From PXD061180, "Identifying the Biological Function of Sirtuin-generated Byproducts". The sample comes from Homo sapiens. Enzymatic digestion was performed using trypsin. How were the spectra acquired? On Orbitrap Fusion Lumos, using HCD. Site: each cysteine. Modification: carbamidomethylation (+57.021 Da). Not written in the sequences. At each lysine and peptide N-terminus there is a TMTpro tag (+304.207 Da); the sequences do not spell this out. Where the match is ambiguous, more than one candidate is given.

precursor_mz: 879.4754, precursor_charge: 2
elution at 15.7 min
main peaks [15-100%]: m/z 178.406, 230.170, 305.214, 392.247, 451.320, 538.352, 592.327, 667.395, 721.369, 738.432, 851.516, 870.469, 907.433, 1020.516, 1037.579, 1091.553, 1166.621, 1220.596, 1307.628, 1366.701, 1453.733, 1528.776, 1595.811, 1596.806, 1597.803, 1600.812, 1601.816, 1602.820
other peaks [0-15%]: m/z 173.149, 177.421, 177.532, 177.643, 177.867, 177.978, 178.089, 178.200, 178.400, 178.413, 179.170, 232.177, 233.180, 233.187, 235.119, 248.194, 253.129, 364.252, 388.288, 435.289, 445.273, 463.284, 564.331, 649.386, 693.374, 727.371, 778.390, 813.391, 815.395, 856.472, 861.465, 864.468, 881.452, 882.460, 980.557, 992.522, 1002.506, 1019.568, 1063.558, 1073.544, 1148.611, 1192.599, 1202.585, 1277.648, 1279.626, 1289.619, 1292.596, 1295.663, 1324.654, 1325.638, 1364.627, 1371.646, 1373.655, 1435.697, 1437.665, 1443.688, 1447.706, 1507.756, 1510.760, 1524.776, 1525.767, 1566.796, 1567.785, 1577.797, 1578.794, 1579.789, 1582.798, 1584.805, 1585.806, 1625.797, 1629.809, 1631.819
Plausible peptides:
- SAEEGELAESK, probability 99%
PTMs: only the fixed ones
Chemical formula: C62[13C]14H126N14[15N]4O28
Mass error: +1.3 ppm
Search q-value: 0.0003
From protein: 182 kDa tankyrase-1-binding protein (TNKS1BP1, Q9C0C2)
Species: Homo sapiens
Neutral mass: 1756.936 Da
Stretches of unproven order: none
Matched peaks: 305.214 tag ion; 364.252 a1; 392.247 b1; 435.289 a2; 445.273 b2-H2O; 451.320 y1; 463.284 b2; 538.352 y2; 564.331 a3; 592.327 b3; 649.386 y3-H2O; 667.395 y3; 693.374 a4; 721.369 b4; 738.432 y4; 778.390 b5; 851.516 y5; 870.469 precursor-H2O²⁺; 907.433 b6; 980.557 y6; 992.522 a7; 1002.506 b7-H2O; 1019.568 y7-H2O; 1020.516 b7; 1037.579 y7; 1063.558 a8; 1073.544 b8-H2O; 1091.553 b8; 1148.611 y8-H2O; 1166.621 y8; 1192.599 a9; 1202.585 b9-H2O; 1220.596 b9; 1277.648 y9-H2O; 1279.626 a10; 1289.619 b10-H2O; 1295.663 y9; 1307.628 b10; 1366.701 y10